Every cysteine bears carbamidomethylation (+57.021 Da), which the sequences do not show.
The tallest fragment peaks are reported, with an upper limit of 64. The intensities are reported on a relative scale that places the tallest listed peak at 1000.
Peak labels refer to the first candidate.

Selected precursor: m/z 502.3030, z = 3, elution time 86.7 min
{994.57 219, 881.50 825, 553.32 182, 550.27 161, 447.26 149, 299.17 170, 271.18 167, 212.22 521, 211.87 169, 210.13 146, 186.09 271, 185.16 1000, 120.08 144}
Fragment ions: y5 553.32, y9 881.50, y10 +L 994.57, y2-NH3 271.18, a2 185.16, internal GAG 186.09, internal GAGL 299.17
Peptide: IVGAGLLGASIGHALR
Reliability: 0.60
Could also be: -
Precursor neutral mass: 1503.887 Da

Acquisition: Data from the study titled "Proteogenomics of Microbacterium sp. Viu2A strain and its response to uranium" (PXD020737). Species of origin: Microbacterium sp. For digestion, trypsin was used. Instrument | Q Exactive HF.